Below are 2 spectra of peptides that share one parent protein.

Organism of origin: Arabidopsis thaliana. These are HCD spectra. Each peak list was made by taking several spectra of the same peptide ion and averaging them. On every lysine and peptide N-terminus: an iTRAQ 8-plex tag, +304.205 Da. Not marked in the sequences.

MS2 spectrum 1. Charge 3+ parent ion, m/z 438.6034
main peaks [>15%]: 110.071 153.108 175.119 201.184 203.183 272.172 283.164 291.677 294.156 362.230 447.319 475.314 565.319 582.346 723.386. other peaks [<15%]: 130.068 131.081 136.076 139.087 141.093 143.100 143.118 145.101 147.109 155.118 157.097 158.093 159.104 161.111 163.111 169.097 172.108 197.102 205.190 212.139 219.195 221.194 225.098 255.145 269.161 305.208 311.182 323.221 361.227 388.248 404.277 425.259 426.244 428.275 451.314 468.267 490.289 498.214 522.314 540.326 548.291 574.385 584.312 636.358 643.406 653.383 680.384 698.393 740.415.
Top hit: GLVSAPGRPR (confidence 0.99)
Peak identities: b1 (362.230) | b2 (475.314) | a2 (447.319) | y5-NH3 (565.319) | y1 (175.119) | y5²⁺ (291.677) | y5 (582.346) | y2 (272.172) | y7-NH3 (723.386) | y5-NH3²⁺ (283.164) | y4-NH3 (468.267) | PGR internal (311.182) | y2-NH3 (255.145) | b3 (574.385) | y7 (740.415) | b4-H2O (643.406) | y3 (428.275) | intact tag (305.208) | AP internal (169.097) | y1-NH3 (158.093) | y6-NH3 (636.358) | y6 (653.383)

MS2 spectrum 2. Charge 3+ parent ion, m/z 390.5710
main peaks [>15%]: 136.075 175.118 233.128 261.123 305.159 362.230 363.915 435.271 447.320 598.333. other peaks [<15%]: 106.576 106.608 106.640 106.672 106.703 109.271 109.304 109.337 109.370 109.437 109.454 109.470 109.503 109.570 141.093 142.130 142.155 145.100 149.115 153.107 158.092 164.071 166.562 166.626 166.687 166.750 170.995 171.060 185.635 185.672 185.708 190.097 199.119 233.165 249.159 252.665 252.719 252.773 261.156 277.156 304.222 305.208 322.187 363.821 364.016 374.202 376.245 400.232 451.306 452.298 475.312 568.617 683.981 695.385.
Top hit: GLPYLFR (confidence 0.99)
Peak identities: b1 (362.230) | PY-CO internal (233.128) | y1 (175.118) | imm. Y (136.075) | y2-NH3 (305.159) | y3 (435.271) | y4 (598.333) | PY internal (261.123) | a2 (447.320) | YL-CO internal (249.159) | b2 (475.312) | y2 (322.187) | y1-NH3 (158.092) | LF-CO internal (233.165) | LPY internal (374.202) | y5 (695.385) | LF internal (261.156) | YL internal (277.156) | intact tag (305.208)

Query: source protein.
Peptidyl-prolyl cis-trans isomerase FKBP16-3, chloroplastic (FKBP16-3, O22870).

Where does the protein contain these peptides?
GLPYLFR (148-154), GLVSAPGRPR (190-199).

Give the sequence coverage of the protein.
The coverage comes to 17 of 223 residues, or 8%.